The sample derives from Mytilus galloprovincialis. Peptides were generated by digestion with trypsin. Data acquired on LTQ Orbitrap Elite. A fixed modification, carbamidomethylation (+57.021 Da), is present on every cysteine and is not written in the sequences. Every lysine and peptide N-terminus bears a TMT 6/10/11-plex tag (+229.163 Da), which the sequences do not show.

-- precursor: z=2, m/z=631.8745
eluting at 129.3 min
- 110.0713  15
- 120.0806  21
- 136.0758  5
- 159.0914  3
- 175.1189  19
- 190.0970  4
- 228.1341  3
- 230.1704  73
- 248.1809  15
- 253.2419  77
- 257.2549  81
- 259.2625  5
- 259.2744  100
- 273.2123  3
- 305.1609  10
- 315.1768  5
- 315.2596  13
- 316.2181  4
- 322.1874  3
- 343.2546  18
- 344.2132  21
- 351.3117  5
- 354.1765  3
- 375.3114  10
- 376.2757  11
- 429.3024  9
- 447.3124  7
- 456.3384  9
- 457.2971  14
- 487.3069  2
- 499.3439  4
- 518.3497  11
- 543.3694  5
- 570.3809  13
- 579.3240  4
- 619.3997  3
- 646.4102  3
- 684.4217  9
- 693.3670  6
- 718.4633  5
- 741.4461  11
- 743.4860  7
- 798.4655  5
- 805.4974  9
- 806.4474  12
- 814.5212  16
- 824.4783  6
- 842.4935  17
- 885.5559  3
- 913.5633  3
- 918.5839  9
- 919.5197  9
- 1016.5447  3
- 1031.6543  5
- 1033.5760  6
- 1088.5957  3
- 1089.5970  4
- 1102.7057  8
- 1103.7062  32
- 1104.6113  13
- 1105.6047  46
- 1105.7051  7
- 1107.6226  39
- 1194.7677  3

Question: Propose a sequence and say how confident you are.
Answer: NILNGTVFR
Chance of being right: 0.99

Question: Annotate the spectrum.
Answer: imm. F (120.0806); y1 (175.1189); intact tag (230.1704); y2-NH3 (305.1609); a1 (316.2181); y2 (322.1874); b1 (344.2132); a2 (429.3024); b2 (457.2971); b3 (570.3809); y5 (579.3240); b4 (684.4217); y6 (693.3670); b5 (741.4461); y7 (806.4474); b6-H2O (824.4783); b6 (842.4935)

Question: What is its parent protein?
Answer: Isocitrate dehydrogenase [NADP] (I1VYX6), residues 139 to 147 (not unique: other genes encoding it, 3).

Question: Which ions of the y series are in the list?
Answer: y1, y2, y5, y6 and y7.